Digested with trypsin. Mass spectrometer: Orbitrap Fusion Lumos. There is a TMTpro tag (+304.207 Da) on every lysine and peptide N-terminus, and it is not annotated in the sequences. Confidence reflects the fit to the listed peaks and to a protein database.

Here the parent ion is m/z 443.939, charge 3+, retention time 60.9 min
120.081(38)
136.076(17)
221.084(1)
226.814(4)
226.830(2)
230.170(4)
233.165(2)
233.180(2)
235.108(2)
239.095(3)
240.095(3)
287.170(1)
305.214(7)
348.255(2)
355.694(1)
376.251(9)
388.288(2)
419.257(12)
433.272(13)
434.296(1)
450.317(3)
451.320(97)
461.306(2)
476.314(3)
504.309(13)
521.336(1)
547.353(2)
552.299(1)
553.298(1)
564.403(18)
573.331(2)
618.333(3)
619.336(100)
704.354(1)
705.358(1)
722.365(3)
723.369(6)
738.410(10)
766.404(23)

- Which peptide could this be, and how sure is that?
  AGADFIK (prob. 99%)

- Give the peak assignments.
  120.081  immonium F
305.214  whole tag
348.255  a1
376.251  b1
433.272  b2
434.296  y1-17
451.320  y1
476.314  a3
504.309  b3
564.403  y2
619.336  b4
738.410  a5
766.404  b5

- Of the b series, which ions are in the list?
  b1, b2, b3, b4 and b5.

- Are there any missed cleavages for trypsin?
  Zero missed sites.